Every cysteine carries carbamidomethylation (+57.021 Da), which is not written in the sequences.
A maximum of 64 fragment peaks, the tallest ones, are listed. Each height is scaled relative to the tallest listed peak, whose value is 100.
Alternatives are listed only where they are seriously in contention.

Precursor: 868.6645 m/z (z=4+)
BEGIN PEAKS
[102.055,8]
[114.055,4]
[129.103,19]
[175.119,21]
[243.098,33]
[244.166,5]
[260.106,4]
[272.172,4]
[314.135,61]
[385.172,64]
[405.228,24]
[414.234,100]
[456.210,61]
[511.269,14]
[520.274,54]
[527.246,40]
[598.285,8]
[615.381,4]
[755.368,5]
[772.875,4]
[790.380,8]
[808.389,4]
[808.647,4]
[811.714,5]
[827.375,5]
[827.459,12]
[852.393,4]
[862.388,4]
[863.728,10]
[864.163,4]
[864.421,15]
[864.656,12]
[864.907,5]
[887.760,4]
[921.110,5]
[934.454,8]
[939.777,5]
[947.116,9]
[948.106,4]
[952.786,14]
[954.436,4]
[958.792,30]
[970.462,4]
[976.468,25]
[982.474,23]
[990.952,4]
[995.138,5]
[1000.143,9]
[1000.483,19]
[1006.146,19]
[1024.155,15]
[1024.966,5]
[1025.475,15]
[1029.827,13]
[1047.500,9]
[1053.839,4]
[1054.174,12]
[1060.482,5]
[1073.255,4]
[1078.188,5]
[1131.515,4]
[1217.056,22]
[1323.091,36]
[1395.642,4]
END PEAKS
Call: (ac)-AEAAAAAGGTGLGAGASYGSAADRDRDPDPDRAGRR (confidence 90%)
Calculated mass: 3470.6271 Da
Explained intensity: 71%
Backbone bonds with an ion: 12 of 35
From protein: Alkyldihydroxyacetonephosphate synthase, peroxisomal (AGPS, O00116)
Location: 2-37
Observed mass: 3470.629 Da
Residues the ladder does not order: G9-D27, P28-D29, P30-D31, R32-R35
Annotation:
y1	175.119
y5	615.381
y7	827.459
y7++	414.234
y9++	520.274
y28+++	939.777
y29+++	958.792
y30+++	982.474
y31+++	1006.146
y32+++	1029.827
y33++++	790.380
b1	114.055
b2	243.098
b3	314.135
b4	385.172
b5	456.210
b6	527.246
b7	598.285
b27++	1217.056
b27+++	811.714
b29++	1323.091
y7-H2O++	405.228
y9-H2O++	511.269
b11-H2O	852.393
precursor-H2O++++	864.163
immonium E	102.055
precursor-H2O++++ 13C	864.421

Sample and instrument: Sample source (organism): Homo sapiens. Sample details: strain: K562; material: cytoplasmic fraction; extract: total protein; method: nanoLC-MS/MS Q Exactive Plus, data-dependent. Digest: trypsin. Fragmentation technique: HCD.